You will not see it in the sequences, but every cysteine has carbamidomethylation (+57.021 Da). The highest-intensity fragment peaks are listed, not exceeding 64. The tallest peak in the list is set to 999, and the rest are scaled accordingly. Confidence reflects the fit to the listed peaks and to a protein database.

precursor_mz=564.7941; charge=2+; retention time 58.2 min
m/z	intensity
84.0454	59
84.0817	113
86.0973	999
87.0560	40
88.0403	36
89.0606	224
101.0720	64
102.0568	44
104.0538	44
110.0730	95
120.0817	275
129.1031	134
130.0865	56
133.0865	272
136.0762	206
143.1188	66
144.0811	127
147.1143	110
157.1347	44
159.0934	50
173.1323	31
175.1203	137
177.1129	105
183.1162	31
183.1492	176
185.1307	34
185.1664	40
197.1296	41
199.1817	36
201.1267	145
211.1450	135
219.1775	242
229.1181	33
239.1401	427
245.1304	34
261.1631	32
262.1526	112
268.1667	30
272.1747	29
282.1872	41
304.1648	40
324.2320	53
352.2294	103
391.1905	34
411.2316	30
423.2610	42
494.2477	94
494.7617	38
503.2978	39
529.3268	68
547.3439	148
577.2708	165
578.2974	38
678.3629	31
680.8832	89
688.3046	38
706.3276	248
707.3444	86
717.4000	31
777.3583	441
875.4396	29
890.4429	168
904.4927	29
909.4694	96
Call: (+27.99)-IPLAEWESR
Reliability: 85%
Other candidates: none
PTMs: formylation on the N-terminus; Molecular formula: C51H77N13O16; Mass error: +11.1 ppm; Matched intensity: 49%; Backbone bonds with an ion: 8 of 8; Protein: Cytochrome b-c1 complex subunit 1, mitochondrial (UQCRC1, P31930); Protein positions: 424-432; Taxon: Homo sapiens; Precursor neutral mass: 1127.574 Da
Annotated peaks:
84.0454	59	imm. E-H2O
84.0817	113	unassigned
86.0973	999	imm. L/I
87.0560	40	unassigned
88.0403	36	unassigned
89.0606	224	unassigned
101.0720	64	unassigned
102.0568	44	imm. E
104.0538	44	unassigned
110.0730	95	unassigned
120.0817	275	unassigned
129.1031	134	unassigned
130.0865	56	unassigned
133.0865	272	unassigned
136.0762	206	unassigned
143.1188	66	unassigned
144.0811	127	unassigned
147.1143	110	unassigned
157.1347	44	internal LA-CO
159.0934	50	imm. W
173.1323	31	unassigned
175.1203	137	y1
177.1129	105	unassigned
183.1162	31	unassigned
183.1492	176	unassigned
185.1307	34	internal LA
185.1664	40	unassigned
197.1296	41	unassigned
199.1817	36	unassigned
201.1267	145	unassigned
211.1450	135	a2
219.1775	242	unassigned
229.1181	33	unassigned
239.1401	427	b2
245.1304	34	y2-NH3
261.1631	32	unassigned
262.1526	112	y2
268.1667	30	unassigned
272.1747	29	unassigned
282.1872	41	unassigned
304.1648	40	unassigned
324.2320	53	a3
352.2294	103	b3
391.1905	34	y3
411.2316	30	unassigned
423.2610	42	b4
494.2477	94	y8²⁺
494.7617	38	unassigned
503.2978	39	unassigned
529.3268	68	unassigned
547.3439	148	unassigned
577.2708	165	y4
578.2974	38	unassigned
678.3629	31	unassigned
680.8832	89	unassigned
688.3046	38	y5-H2O
706.3276	248	y5
707.3444	86	unassigned
717.4000	31	unassigned
777.3583	441	y6
875.4396	29	unassigned
890.4429	168	y7
904.4927	29	unassigned
909.4694	96	unassigned

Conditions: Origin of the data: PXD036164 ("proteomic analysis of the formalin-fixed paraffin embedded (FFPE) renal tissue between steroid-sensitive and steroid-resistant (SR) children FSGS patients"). The sample was prepared from Homo sapiens. Sample conditions: material: kidney biopsy, formalin-fixed paraffin-embedded; clinical group: focal segmental glomerulosclerosis (children). Digestion: trypsin. Fragmentation: HCD; instrument: Q Exactive HF.